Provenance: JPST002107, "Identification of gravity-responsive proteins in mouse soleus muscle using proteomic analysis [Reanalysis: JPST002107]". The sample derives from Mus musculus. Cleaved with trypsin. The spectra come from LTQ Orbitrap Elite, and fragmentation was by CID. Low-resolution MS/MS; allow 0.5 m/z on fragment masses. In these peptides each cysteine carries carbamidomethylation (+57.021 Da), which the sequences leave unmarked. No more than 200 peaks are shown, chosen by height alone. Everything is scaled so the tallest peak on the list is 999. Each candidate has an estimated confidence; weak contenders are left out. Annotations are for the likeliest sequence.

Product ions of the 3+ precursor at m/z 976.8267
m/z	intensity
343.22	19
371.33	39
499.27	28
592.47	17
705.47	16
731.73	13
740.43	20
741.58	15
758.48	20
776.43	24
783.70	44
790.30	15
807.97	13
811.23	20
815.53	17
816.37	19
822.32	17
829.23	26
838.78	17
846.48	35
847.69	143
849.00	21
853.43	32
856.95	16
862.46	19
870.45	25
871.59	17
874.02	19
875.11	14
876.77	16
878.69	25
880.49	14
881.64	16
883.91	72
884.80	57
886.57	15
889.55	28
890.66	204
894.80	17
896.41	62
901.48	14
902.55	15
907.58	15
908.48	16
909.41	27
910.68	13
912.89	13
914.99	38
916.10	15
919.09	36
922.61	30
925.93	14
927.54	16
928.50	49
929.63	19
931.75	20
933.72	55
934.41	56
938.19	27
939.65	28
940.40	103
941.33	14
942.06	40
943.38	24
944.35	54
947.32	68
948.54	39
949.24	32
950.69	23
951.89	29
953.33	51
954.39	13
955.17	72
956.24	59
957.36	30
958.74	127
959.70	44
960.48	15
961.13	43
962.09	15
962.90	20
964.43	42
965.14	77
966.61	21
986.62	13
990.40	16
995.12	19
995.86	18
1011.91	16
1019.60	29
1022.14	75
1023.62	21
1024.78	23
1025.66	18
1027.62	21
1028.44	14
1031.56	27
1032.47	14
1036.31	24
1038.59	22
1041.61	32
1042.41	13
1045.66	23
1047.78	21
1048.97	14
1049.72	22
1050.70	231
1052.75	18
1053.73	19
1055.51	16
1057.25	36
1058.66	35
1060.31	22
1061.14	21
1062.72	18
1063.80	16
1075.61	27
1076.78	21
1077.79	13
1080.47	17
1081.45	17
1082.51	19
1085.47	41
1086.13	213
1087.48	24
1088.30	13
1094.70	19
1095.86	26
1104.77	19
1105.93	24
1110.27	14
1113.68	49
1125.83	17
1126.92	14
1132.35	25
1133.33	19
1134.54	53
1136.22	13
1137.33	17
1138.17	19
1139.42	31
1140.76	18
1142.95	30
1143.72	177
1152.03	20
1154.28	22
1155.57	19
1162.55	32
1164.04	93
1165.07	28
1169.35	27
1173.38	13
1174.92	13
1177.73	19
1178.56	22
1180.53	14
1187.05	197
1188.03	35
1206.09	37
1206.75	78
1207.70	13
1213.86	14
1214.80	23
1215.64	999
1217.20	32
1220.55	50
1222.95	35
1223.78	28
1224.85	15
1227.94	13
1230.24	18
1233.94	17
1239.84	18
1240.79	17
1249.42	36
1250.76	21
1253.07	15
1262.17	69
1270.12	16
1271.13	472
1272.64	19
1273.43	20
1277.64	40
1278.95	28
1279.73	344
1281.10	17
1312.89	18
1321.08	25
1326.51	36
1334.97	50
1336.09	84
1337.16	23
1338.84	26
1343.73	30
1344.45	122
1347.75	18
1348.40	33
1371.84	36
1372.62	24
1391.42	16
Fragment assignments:
- y7+, 776.43
- y8+ +L, 889.55
- y10+ +GE, 1075.61
- y17++, 940.40
- y19++ +GY, 1050.70
- y20++ +A, 1086.13
- y21++ +D, 1143.72
- y22++ +S, 1187.05
- y23++ +G, 1215.64
- y24++ +Q, 1279.73
- y25++ +E, 1344.45
- b4+, 371.33
- b5+ +Q, 499.27
- b12+, 1162.55
- y25-H2O+++, 890.66
- y24-NH3++ or y24-H2O++, 1271.13
- y10+ isotope, 1076.78
Candidates, best first:
#1 AGLEQGSDAGYLAESQ(+0.98)KFGELALTKESK	possible